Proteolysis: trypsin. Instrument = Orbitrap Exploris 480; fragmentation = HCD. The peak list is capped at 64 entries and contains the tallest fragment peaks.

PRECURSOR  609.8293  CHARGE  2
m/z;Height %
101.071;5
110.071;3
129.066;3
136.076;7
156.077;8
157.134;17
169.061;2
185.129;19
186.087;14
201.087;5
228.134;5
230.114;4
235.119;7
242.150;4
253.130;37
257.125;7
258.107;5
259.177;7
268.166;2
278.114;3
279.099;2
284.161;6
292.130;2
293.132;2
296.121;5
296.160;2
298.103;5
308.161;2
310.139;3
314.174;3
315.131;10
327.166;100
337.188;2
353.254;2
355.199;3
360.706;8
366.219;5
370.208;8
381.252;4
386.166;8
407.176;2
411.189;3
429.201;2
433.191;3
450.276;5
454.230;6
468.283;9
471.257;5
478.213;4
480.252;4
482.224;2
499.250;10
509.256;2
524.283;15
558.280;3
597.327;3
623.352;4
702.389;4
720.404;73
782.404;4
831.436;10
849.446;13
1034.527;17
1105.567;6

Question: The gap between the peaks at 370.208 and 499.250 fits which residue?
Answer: Subtraction gives 129.042, which matches the residue mass of glutamate (E) (129.043).

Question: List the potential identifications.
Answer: LAGQEPVGTLPH
Chance of being right: 99%
Other candidates: nothing close

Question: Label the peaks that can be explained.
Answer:
156.08 → y1
253.13 → y2
524.28 → y5
623.35 → y6
720.40 → y7
360.71 → y7^2
849.45 → y8
1034.53 → y10
1105.57 → y11
185.13 → b2
242.15 → b3
370.21 → b4
499.25 → b5
235.12 → y2-18
702.39 → y7-18
831.44 → y8-18
480.25 → y9-18^2
509.26 → y10-17^2
482.22 → b5-17
157.13 → a2
471.26 → a5
129.07 → internal AG
186.09 → internal GQ
230.11 → internal QE-28
257.13 → internal AGQ
258.11 → internal QE
315.13 → internal GQE
355.20 → internal PVGT
386.17 → internal AGQE
454.23 → internal QEPV
468.28 → internal PVGTL
101.07 → immonium Q
110.07 → immonium H